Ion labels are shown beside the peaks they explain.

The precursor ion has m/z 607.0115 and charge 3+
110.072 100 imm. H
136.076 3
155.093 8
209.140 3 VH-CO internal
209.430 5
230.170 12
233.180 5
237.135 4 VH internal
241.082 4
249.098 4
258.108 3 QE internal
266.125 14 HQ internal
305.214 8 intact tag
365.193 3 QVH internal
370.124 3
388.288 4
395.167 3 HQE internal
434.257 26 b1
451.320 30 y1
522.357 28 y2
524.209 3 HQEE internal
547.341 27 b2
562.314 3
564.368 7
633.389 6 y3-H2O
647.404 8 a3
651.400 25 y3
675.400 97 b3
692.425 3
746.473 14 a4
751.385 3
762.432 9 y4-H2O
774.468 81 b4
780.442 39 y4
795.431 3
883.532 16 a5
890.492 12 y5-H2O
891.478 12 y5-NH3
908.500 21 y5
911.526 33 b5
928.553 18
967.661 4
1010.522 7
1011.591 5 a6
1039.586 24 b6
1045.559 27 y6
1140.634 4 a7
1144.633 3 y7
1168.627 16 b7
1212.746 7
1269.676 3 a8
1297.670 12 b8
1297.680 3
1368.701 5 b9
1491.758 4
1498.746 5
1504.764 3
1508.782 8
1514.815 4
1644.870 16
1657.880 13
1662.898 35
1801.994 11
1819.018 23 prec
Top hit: (+304.21)-ELQVHQEEAK(+304.21), probability 99%
Formula: C67[13C]14H133N17[15N]4O25 | Error: -0.3 ppm | Explained intensity: 79% | Backbone bonds with an ion: 9 of 9 | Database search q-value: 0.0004 | Protein match: Unconventional myosin-XVIIIb (MYO18B, A0A9F3QTZ1) | Position in protein: 1509-1518 | Species: Python bivittatus | Measured neutral mass: 1818.013 Da | Residues whose order the peaks leave open: none

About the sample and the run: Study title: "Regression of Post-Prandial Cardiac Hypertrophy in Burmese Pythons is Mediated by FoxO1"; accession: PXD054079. Sampled organism(s): Python bivittatus. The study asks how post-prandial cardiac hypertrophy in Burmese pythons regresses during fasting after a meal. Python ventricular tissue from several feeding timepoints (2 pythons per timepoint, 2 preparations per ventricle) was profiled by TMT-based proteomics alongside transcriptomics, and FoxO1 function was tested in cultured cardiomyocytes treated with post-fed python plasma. Sample conditions: material: heart ventricle tissue; mixed: pooled feeding timepoints (TMT multiplex). Enzyme used for proteolysis: trypsin. MS instrument: Q Exactive HF-X. Note that fragments of known charge are reported as if singly charged.